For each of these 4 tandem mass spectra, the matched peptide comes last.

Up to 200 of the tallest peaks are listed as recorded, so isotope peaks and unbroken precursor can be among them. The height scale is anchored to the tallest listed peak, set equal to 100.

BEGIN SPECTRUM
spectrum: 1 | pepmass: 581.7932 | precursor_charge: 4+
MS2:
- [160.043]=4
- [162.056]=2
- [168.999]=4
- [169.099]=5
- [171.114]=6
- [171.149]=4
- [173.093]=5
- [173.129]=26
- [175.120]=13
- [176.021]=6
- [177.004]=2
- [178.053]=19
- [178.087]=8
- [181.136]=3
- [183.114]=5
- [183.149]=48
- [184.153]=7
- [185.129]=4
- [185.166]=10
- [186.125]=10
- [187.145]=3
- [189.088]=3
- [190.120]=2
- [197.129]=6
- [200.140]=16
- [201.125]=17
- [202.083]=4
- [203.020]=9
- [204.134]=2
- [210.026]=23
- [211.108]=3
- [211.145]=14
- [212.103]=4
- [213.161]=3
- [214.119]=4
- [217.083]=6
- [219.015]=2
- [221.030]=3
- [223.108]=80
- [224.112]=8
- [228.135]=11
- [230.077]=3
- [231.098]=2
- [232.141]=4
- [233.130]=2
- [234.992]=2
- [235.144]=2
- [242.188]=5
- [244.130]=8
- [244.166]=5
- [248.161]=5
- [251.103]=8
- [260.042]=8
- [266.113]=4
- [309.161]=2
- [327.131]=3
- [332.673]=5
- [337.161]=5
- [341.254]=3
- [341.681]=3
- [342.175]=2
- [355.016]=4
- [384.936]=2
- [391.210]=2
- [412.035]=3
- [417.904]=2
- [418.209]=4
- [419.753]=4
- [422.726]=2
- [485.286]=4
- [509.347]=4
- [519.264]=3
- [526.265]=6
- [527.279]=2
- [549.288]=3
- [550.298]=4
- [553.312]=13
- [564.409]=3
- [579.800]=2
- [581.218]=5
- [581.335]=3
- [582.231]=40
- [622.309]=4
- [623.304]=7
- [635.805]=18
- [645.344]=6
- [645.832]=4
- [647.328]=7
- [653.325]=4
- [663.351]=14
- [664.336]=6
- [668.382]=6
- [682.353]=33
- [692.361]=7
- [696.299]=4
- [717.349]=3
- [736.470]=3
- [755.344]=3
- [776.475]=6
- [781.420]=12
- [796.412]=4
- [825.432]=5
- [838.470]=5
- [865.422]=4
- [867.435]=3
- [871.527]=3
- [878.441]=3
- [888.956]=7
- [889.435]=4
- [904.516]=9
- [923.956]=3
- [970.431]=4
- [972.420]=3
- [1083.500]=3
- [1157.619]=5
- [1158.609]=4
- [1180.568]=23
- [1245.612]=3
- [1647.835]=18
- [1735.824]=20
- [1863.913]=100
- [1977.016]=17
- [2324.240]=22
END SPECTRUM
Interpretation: SYPISEGPERANELVESYRK
Conf.: very likely, 90%
Mass error: -0.3 ppm; Explained intensity: 31%; Source protein: V-type proton ATPase catalytic subunit A (VMA1, P17255)
Fragment ions:
223.108,a2
224.112,a2 13C
251.103,b2
332.673,y5-H2O++
341.681,y5++
391.210,y6++
553.312,y4
664.336,y5-H2O
682.353,y5
781.420,y6
888.956,y15++
923.956,y16-NH3++
1647.835,y14
1863.913,y16
1977.016,y17

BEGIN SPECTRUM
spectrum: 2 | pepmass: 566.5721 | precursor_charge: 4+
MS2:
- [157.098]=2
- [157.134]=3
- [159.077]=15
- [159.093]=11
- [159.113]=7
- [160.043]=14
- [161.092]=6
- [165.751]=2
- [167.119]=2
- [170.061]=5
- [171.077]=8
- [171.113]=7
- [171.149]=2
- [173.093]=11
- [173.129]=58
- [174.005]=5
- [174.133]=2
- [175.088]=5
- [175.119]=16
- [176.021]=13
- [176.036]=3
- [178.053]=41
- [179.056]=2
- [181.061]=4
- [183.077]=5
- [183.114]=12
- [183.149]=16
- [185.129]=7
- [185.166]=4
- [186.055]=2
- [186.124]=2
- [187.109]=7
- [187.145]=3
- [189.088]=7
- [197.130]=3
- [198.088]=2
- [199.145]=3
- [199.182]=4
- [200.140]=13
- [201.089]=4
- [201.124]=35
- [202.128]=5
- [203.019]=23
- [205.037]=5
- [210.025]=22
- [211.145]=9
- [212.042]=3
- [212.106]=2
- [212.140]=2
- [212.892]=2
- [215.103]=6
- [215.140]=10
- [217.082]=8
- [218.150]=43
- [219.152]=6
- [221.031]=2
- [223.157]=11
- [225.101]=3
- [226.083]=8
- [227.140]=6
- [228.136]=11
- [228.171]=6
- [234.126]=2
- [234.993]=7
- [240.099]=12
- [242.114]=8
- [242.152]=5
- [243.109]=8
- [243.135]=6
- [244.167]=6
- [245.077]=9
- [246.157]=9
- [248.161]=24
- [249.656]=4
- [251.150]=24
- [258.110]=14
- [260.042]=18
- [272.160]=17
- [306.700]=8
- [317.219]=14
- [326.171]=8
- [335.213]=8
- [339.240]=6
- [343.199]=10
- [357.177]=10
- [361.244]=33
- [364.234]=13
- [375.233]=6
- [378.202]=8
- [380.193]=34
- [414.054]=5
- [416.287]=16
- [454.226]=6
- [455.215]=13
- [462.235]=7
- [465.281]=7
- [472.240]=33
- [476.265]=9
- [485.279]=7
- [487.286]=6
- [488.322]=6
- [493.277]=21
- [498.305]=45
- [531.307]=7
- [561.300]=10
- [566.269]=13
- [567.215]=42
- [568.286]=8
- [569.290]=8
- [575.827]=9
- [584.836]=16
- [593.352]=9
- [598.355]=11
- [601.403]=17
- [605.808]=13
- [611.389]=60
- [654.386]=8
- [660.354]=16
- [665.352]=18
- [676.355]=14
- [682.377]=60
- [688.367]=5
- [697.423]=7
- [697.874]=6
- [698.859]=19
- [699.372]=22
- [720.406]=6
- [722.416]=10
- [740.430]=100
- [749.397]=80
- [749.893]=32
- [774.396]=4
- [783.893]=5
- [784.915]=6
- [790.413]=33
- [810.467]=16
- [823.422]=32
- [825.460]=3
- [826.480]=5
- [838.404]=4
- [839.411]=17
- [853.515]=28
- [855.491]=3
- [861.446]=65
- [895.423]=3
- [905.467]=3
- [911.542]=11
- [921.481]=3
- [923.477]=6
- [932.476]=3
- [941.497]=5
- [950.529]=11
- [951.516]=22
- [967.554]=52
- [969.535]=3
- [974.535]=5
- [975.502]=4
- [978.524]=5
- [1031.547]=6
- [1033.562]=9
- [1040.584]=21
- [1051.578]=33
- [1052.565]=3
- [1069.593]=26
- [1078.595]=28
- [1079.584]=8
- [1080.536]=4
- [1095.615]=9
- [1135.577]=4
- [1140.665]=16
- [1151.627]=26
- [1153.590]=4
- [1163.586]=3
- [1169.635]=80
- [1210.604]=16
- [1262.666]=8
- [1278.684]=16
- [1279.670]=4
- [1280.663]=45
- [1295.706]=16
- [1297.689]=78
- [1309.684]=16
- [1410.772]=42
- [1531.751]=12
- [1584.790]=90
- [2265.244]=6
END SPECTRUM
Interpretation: KVDEPIKSATVQNLEIHITK
Conf.: near certain, 99%
Mass error: +0.4 ppm; Explained intensity: 35%; Source protein: Aspartate--tRNA ligase, cytoplasmic (DPS1, P04802)
Fragment ions:
211.145,b2-NH3
228.171,b2
248.161,y2
249.656,y4++
272.160,ATV internal
326.171,b3-NH3
339.240,PIK internal
343.199,b3
357.177,NLE internal
361.244,y3
364.234,IHI internal
380.193,EIH internal
454.226,b4-H2O
455.215,b4-NH3
465.281,IHIT internal
472.240,b4
476.265,b9-NH3++
485.279,y13+++
493.277,LEIH internal
498.305,y4
569.290,b5
575.827,b11-H2O++
584.836,b11++
598.355,PIKSAT internal
611.389,y5
654.386,a6
665.352,b6-NH3
682.377,b6
722.416,y6-H2O
740.430,y6
810.467,b7
853.515,y7
950.529,b9-H2O
951.516,b9-NH3
967.554,y8
1051.578,b10-H2O
1052.565,b10-NH3
1069.593,b10
1078.595,y9-NH3
1095.615,y9
1151.627,b11-NH3
1278.684,b12-H2O
1279.670,b12-NH3
1410.772,b13

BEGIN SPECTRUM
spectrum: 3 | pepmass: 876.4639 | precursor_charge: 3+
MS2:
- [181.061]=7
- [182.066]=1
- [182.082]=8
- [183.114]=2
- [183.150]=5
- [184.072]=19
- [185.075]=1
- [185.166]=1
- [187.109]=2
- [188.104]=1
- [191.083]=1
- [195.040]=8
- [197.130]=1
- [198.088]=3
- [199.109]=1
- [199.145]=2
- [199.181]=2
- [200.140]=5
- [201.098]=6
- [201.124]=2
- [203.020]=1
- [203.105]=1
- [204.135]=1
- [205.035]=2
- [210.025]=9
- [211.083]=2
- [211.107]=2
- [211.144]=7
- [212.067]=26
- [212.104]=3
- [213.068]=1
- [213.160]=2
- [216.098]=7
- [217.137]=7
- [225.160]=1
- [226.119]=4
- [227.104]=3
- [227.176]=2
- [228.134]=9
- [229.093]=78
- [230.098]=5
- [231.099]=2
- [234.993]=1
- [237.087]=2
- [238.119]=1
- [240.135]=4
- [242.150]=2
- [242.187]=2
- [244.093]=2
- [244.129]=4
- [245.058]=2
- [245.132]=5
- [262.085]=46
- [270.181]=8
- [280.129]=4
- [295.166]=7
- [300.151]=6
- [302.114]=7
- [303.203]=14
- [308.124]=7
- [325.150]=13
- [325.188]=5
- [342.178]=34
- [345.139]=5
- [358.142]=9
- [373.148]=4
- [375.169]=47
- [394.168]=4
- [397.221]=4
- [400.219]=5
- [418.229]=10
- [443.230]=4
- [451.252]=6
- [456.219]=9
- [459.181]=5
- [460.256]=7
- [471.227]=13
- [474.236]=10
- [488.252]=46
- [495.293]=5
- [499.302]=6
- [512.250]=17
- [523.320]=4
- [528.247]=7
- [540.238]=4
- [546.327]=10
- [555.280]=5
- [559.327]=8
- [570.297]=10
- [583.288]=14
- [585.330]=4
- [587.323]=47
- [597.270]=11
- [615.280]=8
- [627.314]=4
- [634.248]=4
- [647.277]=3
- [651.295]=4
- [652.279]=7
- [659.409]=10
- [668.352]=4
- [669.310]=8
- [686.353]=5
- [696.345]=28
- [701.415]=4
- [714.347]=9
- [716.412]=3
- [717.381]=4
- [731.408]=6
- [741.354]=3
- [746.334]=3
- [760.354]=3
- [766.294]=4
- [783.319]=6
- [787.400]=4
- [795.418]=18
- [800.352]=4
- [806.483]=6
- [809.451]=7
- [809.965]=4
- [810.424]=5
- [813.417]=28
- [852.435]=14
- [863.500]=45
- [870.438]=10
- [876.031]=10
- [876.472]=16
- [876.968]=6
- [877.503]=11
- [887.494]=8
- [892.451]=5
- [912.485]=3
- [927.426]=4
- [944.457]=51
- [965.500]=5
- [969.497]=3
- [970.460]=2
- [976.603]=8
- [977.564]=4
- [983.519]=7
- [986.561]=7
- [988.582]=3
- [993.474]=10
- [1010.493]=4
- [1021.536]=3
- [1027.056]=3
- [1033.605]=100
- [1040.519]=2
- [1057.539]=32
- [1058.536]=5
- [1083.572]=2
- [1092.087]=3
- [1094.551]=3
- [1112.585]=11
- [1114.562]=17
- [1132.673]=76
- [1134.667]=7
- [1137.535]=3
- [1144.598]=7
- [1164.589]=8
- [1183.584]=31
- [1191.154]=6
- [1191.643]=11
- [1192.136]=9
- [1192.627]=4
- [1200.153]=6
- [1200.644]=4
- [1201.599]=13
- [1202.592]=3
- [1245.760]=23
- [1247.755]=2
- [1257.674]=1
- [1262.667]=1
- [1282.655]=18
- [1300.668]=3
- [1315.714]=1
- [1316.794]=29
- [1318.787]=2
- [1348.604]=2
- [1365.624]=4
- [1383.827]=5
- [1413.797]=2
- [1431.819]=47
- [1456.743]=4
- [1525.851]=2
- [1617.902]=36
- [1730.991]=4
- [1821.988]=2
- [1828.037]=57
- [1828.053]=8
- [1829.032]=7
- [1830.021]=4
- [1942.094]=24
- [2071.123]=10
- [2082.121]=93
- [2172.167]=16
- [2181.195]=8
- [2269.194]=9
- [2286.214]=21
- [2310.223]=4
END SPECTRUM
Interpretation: NNLNTENPLWDAIVGLGFLKDGVK
Conf.: near certain, 99%
Mass error: -2.1 ppm; Explained intensity: 46%; Source protein: V-type proton ATPase catalytic subunit A (VMA1, P17255)
Fragment ions:
183.150,PL-CO internal
185.166,IV-CO internal
188.104,NT-CO internal
198.088,NT-H2O internal
200.140,NL-CO internal
201.098,a2
203.105,TE-CO internal
211.083,b2-H2O
211.144,PL internal
212.067,b2-NH3
212.104,NP internal
213.068,b2-NH3 13C
213.160,IV internal
216.098,NT internal
228.134,NL internal
229.093,b2
230.098,b2 13C
231.099,TE internal
242.187,LK internal
244.093,EN internal
244.129,KD internal
270.181,IVG internal
302.114,WD internal
303.203,y3
325.150,b3-NH3
325.188,NPL internal
342.178,b3
345.139,NTE internal
373.148,WDA internal
397.221,PLW internal
400.219,y4-H2O
418.229,y4
456.219,b4
459.181,NTEN internal
512.250,PLWD internal
540.238,b5-NH3
546.327,y5
583.288,PLWDA internal
659.409,y6
716.412,y14++
800.352,b7
806.483,y7
809.451,y15++
863.500,y8
876.472,precursor+++
1010.493,b9
1027.056,y19-H2O++
1033.605,y10
1132.673,y11
1191.154,y22-H2O++
1191.643,y22-NH3++
1192.136,y22-NH3++ 13C
1192.627,y22-NH3++ 13C2
1200.153,y22++
1245.760,y12
1316.794,y13
1431.819,y14
1617.902,y15
1730.991,y16
1828.037,y17
1829.032,y17 13C
1830.021,y17 13C2
1942.094,y18
2071.123,y19
2172.167,y20
2269.194,y21-NH3
2286.214,y21

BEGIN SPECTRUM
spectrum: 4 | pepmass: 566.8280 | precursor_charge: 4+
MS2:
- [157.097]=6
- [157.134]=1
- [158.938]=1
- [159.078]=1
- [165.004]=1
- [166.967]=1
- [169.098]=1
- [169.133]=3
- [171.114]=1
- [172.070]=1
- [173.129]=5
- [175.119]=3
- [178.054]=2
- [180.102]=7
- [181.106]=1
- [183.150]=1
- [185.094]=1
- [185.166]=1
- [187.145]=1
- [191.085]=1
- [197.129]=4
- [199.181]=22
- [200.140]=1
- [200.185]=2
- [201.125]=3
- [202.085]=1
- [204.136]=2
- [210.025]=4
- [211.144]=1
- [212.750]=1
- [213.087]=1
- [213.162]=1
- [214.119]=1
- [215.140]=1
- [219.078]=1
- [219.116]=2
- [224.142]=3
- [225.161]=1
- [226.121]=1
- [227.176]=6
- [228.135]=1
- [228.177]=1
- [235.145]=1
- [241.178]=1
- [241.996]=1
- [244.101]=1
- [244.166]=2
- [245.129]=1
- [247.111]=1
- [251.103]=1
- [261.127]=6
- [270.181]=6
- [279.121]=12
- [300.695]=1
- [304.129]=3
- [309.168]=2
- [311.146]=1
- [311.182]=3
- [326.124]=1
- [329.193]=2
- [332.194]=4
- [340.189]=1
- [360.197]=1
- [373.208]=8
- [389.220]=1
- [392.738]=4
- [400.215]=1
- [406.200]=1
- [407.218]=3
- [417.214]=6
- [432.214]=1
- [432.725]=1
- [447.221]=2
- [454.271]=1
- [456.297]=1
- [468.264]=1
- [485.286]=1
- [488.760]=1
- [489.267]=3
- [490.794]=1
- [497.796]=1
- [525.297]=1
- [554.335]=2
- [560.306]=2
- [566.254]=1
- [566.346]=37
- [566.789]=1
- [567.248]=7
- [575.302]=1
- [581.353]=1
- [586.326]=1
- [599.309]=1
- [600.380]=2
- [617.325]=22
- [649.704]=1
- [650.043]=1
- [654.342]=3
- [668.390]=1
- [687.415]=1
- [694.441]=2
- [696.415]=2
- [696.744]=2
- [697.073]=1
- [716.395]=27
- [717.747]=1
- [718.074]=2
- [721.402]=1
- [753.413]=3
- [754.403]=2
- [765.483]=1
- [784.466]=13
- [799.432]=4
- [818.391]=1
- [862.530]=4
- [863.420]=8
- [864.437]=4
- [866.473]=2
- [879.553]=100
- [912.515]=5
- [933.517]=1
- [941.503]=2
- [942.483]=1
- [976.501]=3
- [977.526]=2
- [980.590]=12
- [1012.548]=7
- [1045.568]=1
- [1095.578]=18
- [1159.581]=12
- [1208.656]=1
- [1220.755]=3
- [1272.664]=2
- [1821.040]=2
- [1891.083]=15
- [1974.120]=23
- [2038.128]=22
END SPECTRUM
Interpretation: IIM[+15.9949]ATNRLDILDPALLRPGR
Conf.: near certain, 99%
Mass error: -0.2 ppm; Explained intensity: 39%; Source protein: 26S proteasome regulatory subunit 8 homolog (RPT6, Q01939)
Fragment ions:
175.119,y1
199.181,a2
200.185,a2 13C
227.176,b2
228.177,b2 13C
311.182,y3-H2O
329.193,y3
332.194,y9+++
400.215,b7-NH3++
468.264,y4-NH3
485.286,TNRL internal
497.796,y9++
554.335,y10++
581.353,y5-NH3
668.390,y12++
694.441,y6-NH3
717.747,y19+++
765.483,y7-NH3
862.530,y8-NH3
879.553,y8
1220.755,y11
1891.083,y17
1974.120,y18-CH4SO
2038.128,y18

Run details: Species in the dataset: Chlamydomonas reinhardtii and Saccharomyces cerevisiae. Protease for the digest: trypsin. The peptides were measured on Q Exactive HF. Processing: isotope clusters collapsed and converted to charge 1; other peaks left as measured.